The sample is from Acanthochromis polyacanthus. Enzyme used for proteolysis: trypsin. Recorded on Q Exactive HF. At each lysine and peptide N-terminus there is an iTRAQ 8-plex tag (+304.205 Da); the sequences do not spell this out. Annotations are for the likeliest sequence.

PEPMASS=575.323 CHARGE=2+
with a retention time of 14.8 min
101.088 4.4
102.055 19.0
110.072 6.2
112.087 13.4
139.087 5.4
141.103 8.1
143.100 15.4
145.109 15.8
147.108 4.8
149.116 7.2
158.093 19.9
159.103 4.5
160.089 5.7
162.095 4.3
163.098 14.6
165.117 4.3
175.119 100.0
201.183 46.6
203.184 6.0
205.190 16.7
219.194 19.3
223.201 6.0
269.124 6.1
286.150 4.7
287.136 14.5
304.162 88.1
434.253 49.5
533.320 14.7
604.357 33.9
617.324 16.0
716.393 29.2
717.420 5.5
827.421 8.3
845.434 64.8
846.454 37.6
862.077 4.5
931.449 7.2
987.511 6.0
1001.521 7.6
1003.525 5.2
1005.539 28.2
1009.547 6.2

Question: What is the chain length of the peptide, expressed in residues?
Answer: Residues: 7.

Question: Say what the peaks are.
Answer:
- y_1 +R, 175.119
- y_2 +E, 304.162
- y_5 +ALE, 617.324
- y_6 +V, 716.393
- b_1 +E, 434.253
- b_2 +V, 533.320
- b_3 +A, 604.357
- y_1-NH3, 158.093
- y_2-H2O, 286.150
- y_2-NH3, 287.136
- immonium E, 102.055
- immonium R-NH3, 112.087

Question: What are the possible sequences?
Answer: EVALEER
ID confidence: 95%
Alternative assignments: none found

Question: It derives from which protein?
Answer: ATPase inhibitor, mitochondrial (A0A3Q1FBX7), residues 53 to 59.

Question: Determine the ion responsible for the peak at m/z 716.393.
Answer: The peak at m/z 716.393 is the ion y_6, which here means the last 6 residues (VALEER), charge 1+.

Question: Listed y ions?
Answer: y1, y2, y5 and y6.

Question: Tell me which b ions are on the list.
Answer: b1, b2 and b3.